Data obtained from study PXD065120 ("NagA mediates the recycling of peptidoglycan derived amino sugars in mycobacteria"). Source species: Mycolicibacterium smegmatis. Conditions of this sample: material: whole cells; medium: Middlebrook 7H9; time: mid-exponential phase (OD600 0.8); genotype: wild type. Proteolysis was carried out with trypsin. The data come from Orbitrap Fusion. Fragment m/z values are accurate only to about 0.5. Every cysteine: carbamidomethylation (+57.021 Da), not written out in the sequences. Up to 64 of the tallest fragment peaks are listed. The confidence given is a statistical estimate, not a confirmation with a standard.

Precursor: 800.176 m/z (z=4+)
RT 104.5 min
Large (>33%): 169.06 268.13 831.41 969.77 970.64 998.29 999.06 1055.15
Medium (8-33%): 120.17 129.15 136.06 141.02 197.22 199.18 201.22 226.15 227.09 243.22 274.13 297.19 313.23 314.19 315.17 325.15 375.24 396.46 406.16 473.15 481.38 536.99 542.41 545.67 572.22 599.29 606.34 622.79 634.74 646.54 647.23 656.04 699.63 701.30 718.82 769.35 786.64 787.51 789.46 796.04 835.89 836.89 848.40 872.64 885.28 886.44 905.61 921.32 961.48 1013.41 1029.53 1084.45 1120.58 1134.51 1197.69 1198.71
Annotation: y18++ = 969.77 | b2-NH3+ = 169.06 | y19++ = 998.29 | b7-NH3+ = 831.41 | y14++ = 786.64 | y16++ = 885.28 | y17++ = 921.32 | y3-H2O+ or b3-NH3+ = 297.19 | y10+ = 1084.45 | b7+ = 848.40 | y3+ = 315.17 | y15++ = 835.89 | b9++ = 545.67 | y9+ = 1013.41 | y11+ = 1197.69 | p-H2O++++ = 796.04 | b8+ = 961.48 | immonium F = 120.17 | y7+ = 769.35 | b5+ = 572.22 | b6-H2O+ = 701.30 | y1-H2O+ = 129.15 | y5+ = 542.41 | y11+ isotope = 1198.71 | y11++ = 599.29 | b8++ = 481.38
Peptide candidates:
1) QGKEEFEIELGPAVVNFLLADEINRAPAK, near certain, 99%
PTMs: none; Formula: C144H229N37O45; Intensity explained: 45%; Bond coverage: 16 of 28; Observed mass: 3196.675 Da